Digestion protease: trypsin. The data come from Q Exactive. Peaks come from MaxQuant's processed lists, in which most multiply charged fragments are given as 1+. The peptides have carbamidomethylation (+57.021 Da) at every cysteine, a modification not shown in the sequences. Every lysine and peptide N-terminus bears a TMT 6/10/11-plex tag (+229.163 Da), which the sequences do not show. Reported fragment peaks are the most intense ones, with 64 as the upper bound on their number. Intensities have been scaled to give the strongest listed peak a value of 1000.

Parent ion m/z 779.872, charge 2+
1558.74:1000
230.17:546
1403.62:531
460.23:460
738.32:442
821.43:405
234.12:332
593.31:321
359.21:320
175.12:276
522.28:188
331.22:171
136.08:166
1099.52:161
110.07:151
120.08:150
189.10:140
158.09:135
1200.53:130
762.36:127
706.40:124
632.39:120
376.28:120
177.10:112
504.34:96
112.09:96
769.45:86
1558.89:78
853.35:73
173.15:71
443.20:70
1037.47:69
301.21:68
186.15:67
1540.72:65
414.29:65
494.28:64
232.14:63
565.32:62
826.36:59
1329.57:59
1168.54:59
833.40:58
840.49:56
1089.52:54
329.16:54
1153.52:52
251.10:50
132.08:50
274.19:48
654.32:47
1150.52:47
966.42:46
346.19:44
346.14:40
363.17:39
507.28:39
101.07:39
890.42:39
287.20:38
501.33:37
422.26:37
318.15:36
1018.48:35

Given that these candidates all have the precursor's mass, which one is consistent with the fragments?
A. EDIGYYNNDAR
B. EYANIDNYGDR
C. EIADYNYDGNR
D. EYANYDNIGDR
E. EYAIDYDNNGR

Answer: E, EYAIDYDNNGR. Totals of matched b and y ions: 3 for A, 7 for B, 6 for C, 7 for D and 15 for E.

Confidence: 99%
Fragment ions:
175.12	y1
232.14	y2
346.19	y3
460.23	y4
738.32	y6
853.35	y7
966.42	y8
1037.47	y9
1200.53	y10
359.21	b1
522.28	b2
593.31	b3
706.40	b4
821.43	b5
1099.52	b7
158.09	y1-NH3
329.16	y3-NH3
443.20	y4-NH3
331.22	a1
494.28	a2
565.32	a3
1558.74	parent
112.09	immonium R-NH3
136.08	immonium Y
230.17	intact tag